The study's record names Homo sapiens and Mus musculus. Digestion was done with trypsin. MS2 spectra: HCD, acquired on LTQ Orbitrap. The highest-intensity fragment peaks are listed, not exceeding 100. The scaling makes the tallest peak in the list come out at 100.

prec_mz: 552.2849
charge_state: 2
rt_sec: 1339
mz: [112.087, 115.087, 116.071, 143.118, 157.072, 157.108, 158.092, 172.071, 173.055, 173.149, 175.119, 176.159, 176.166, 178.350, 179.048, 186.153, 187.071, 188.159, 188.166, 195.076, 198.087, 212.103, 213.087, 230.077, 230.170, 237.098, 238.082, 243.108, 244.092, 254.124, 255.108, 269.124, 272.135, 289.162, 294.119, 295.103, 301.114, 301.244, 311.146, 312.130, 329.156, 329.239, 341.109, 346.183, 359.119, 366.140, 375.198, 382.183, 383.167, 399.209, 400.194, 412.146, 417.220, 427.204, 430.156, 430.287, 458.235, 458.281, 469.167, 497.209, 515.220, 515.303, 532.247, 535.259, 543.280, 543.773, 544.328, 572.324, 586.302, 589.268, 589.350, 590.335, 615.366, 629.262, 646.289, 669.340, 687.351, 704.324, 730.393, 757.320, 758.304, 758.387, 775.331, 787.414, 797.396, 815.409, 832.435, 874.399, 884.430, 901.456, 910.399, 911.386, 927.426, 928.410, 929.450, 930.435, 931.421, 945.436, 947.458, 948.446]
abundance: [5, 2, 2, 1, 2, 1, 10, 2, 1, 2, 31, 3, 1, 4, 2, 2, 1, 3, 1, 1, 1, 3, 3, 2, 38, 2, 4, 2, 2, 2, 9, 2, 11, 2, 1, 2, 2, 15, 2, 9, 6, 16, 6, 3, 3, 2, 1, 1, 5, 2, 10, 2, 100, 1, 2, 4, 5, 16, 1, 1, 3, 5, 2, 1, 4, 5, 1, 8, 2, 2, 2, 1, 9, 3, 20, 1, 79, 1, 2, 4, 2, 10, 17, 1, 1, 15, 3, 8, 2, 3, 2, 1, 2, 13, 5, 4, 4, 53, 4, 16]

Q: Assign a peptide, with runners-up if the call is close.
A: [TMT6plex]-VEGGDAGNR
P(correct): 0.99

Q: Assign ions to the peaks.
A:
112.087 imm(R-NH3)
157.108 y1-H2O+
158.092 y1-NH3+
172.071 int(GN)
173.055 int(GD)
175.119 y1+
187.071 int(EG)
230.077 int(GGD)
230.170 tag ion
243.108 int(AGN)
244.092 int(EGG)
272.135 y2-NH3+
289.162 y2+
301.114 int(GGDA)
301.244 a1+
329.156 y3-NH3+
329.239 b1+
346.183 y3+
359.119 int(EGGD)
399.209 y4-H2O+
400.194 y4-NH3+
417.220 y4+
430.287 a2+
458.281 b2+
515.220 y5-NH3+
515.303 b3+
532.247 y5+
543.280 precursor-H2O++
543.773 precursor-NH3++
544.328 a4+
572.324 b4+
589.268 y6+
629.262 y7-NH3+
646.289 y7+
669.340 b5-H2O+
687.351 b5+
730.393 a6+
757.320 y8-H2O+
758.304 y8-NH3+
758.387 b6+
775.331 y8+
787.414 a7+
797.396 b7-H2O+
815.409 b7+
901.456 a8+
929.450 b8+

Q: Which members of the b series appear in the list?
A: b1, b2, b3, b4, b5, b6, b7 and b8.